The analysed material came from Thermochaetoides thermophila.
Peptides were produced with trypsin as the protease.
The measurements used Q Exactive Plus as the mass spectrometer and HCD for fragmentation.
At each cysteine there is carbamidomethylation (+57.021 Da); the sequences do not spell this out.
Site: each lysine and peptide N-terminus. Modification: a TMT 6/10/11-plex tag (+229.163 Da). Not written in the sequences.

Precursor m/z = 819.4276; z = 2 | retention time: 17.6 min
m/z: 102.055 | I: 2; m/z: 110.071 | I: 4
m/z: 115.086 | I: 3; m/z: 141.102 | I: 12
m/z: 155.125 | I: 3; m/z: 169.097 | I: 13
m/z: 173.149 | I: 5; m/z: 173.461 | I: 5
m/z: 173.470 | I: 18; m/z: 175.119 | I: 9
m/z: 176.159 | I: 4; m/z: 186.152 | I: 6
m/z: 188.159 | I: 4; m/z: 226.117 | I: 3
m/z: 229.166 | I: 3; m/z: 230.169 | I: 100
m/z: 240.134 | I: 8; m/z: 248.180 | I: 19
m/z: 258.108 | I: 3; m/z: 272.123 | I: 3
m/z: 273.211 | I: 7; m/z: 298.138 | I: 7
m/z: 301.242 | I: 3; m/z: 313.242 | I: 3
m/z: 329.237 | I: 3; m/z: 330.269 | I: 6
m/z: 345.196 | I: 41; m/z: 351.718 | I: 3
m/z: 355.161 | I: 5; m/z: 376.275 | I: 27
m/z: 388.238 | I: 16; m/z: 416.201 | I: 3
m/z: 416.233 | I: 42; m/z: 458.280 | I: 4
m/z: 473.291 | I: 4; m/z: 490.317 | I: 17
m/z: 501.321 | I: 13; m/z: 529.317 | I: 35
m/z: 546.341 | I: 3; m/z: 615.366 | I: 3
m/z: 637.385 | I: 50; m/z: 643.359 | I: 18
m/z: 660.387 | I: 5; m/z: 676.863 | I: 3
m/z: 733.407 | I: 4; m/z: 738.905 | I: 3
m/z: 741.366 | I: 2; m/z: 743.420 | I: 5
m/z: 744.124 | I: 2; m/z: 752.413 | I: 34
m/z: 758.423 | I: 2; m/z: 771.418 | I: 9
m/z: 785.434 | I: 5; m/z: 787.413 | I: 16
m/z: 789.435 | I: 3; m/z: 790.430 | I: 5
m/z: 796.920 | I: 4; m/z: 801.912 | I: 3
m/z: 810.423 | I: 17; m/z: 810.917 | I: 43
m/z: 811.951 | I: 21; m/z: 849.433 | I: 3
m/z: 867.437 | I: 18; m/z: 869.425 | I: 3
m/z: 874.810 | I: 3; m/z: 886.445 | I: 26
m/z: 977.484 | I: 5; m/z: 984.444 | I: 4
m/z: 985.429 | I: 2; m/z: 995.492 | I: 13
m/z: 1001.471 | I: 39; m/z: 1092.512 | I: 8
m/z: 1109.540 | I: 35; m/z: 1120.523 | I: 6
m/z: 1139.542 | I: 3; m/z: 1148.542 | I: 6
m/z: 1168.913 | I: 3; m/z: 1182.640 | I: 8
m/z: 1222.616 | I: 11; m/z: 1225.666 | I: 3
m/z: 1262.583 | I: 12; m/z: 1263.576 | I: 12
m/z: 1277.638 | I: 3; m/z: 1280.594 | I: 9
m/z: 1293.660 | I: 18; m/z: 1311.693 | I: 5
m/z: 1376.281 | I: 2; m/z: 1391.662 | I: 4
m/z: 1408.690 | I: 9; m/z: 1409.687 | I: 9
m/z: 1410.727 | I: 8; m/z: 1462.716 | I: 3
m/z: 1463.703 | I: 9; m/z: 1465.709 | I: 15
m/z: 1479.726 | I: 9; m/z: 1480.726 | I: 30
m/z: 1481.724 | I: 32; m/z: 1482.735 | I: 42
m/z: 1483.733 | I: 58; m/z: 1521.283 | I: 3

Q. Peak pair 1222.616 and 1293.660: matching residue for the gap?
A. The match is alanine (A): gap 71.044, residue mass 71.037.

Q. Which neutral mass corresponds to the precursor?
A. Taking the proton mass 1.00728 off the m/z and then multiplying by 2 gives 1636.841 Da.

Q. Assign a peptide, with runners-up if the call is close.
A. DAINQDDFNK (very strong)

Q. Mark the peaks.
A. y1 at 376.275; y2 at 490.317; y3 at 637.385; y4 at 752.413; y5 at 867.437; y6 at 995.492; y7 at 1109.540; y8 at 1222.616; y9 at 1293.660; b1 at 345.196; b2 at 416.233; b3 at 529.317; b4 at 643.359; b5 at 771.418; b6 at 886.445; b7 at 1001.471; b8 at 1148.542; b9 at 1262.583; y2-NH3 at 473.291; y5-H2O at 849.433; y6-H2O at 977.484; y7-NH3 at 1092.512; b6-NH3 at 869.425; b7-NH3 at 984.444; a2 at 388.238; a3 at 501.321; a4 at 615.366; a5 at 743.420; precursor-H2O(2+) at 810.423; precursor-NH3(2+) at 810.917; intact tag at 230.169; b9 iso1 at 1263.576

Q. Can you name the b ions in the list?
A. b1, b2, b3, b4, b5, b6, b7, b8 and b9.

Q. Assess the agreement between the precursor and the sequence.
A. theoretical_mz=819.4304; error=-3.4 ppm.

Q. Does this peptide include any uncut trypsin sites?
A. Missed sites: 0.